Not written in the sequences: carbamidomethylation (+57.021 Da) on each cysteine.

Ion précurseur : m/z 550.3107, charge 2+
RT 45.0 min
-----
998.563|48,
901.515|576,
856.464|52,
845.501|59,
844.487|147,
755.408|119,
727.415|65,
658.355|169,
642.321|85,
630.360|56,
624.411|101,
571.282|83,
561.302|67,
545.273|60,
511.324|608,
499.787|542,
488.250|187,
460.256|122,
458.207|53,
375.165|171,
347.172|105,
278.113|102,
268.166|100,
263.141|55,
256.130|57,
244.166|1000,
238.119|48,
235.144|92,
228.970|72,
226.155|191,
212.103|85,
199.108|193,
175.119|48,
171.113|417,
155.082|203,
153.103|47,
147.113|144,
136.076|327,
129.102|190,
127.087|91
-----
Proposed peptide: TPGGYLPGLPK - 99%
PTMs: none
Calculated monoisotopic mass: 1098.6073 Da
Mass error: -0.5 ppm
Cleavages seen: 7 of 10
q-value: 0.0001
Measured neutral mass: 1098.607 Da
Order taken from the database: G4-Y5, P7-L9
Ions assigned: 127.087 int. PG-28, 129.102 y1-18, 136.076 imm Y, 147.113 y1, 155.082 int. PG, 171.113 a2, 199.108 b2, 212.103 int. PGG, 226.155 y2-18, 238.119 b3-18, 244.166 y2, 256.130 b3, 268.166 int. LPG, 278.113 int. GGY, 375.165 int. PGGY, 458.207 b5-18, 488.250 int. PGGYL, 499.787 y10^2, 511.324 y5, 571.282 b6-18, 624.411 y6, 844.487 y8, 856.464 b9, 901.515 y9, 998.563 y10

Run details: The digestion used trypsin. MS instrument: Orbitrap Exploris 480 | fragmentation: HCD.